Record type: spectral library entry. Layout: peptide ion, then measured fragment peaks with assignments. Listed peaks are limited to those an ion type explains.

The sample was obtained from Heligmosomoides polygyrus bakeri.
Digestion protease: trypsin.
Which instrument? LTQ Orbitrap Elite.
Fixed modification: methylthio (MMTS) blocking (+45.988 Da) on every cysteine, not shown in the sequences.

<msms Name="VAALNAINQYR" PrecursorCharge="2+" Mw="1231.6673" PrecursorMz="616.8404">
<mz_values>171.112 175.118 228.136 242.149 256.163 299.171 338.182 370.210 427.231 431.216 439.728 449.215 452.251 469.278 487.758 512.322 523.287 531.790 540.315 558.798 563.258 567.309 580.284 676.342 693.368 747.381 764.405 861.422 878.448 974.507 991.532 1045.544 1062.569 1116.577 1133.606</mz_values>
<intensity_values>0.663 0.082 0.069 0.851 0.049 0.139 0.109 0.104 0.026 0.011 0.036 0.011 0.099 0.033 0.018 0.014 0.066 0.011 0.055 0.016 0.032 0.010 0.428 0.017 0.468 0.012 0.456 0.075 1.000 0.037 0.305 0.036 0.325 0.016 0.105</intensity_values>
<ann>"b2" "y1" "int LN" "b3" "int AAL" "int ALN" "y2" "int AALN" "int AINQ" "y7-17^2+" "y7^2+" "y3-17" "b5-17" "b5" "y8-17^2+" "a6" "b6-17" "y9^2+" "b6" "y10-17^2+" "y4-17" "y10^2+" "y4" "y5-17" "y5" "y6-17" "y6" "y7-17" "y7" "y8-17" "y8" "y9-17" "y9" "y10-17" "y10"</ann>
</msms>
Match probability: 99%

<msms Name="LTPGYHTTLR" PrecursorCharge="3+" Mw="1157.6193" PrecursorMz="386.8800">
<mz_values>110.071 127.086 136.075 155.081 175.118 187.144 215.139 273.136 288.203 301.131 305.177 314.182 315.501 318.144 340.160 358.151 389.250 395.714 415.219 424.225 455.202 463.746 472.751 490.298 514.269 523.275 609.347 627.357 790.420 829.428 847.442</mz_values>
<intensity_values>0.077 0.024 0.060 0.122 0.083 0.502 0.249 0.015 0.031 0.030 0.086 0.189 0.228 0.050 0.024 0.020 0.084 0.094 0.102 0.286 0.040 0.175 1.000 0.255 0.022 0.055 0.025 0.224 0.082 0.015 0.219</intensity_values>
<ann>"imm H" "int PG-28" "imm Y" "int PG" "y1" "a2" "b2" "int YH-28" "y2" "int YH" "y5-18^2+" "y5^2+" "y8^3+" "int PGY" "int HTT" "int GYH" "y3" "y6^2+" "y7-18^2+" "y7^2+" "int PGYH" "y8-18^2+" "y8^2+" "y4" "b5-18" "y9^2+" "y5-18" "y5" "y6" "y7-18" "y7"</ann>
</msms>
Match probability: 99%

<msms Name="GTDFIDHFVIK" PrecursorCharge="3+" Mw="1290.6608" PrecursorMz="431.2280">
<mz_values>110.070 120.080 131.081 141.065 147.112 159.074 256.093 274.106 322.200 366.180 379.713 400.164 425.224 427.252 436.256 458.201 497.288 499.234 506.334 509.790 513.246 558.296 567.304 631.271 643.393 758.420 768.326 871.501</mz_values>
<intensity_values>0.252 0.947 1.000 0.436 0.787 0.654 0.258 0.075 0.200 0.099 0.408 0.202 0.529 0.082 0.812 0.197 0.043 0.279 0.272 0.811 0.155 0.178 0.992 0.046 0.323 0.854 0.042 0.494</intensity_values>
<ann>"imm H" "imm F" "a2" "b2-18" "y1" "b2" "b3-18" "b3" "y5^2+" "int IDH" "y6^2+" "int DHF" "precursor-18^3+" "y7-18^2+" "y7^2+" "b8-18^2+" "int HFVI" "int DHFV" "y4" "y8^2+" "int FIDH" "y9-18^2+" "y9^2+" "b6-18" "y5" "y6" "b7-18" "y7"</ann>
</msms>
Match probability: 99%